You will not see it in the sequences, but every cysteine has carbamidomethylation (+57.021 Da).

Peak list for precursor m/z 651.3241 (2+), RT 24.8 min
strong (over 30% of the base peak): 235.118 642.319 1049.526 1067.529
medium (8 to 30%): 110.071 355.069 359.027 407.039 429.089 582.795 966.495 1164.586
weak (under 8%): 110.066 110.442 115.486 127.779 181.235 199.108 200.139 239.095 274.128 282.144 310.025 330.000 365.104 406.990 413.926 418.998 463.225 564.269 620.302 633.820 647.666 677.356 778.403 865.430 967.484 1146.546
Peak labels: 463.225 y4, 564.269 y5, 677.356 y6, 778.403 y7, 865.430 y8, 1067.529 y10, 1164.586 y11, 582.795 y11(2+), 235.118 b2, 1049.526 y10-H2O, 642.319 precursor-H2O(2+), 199.108 internal-PT, 110.071 imm H
Rank 1: HPTTSTLTSSNR
Posterior probability: 99%
Chemical formula: C52H88N18O21
Calculated mass: 1300.6371 Da
Bond coverage: 7 of 11
Protein's organism: Homo sapiens
Precursor neutral mass: 1300.634 Da

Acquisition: Sample from Homo sapiens. Fragment ions were generated by HCD.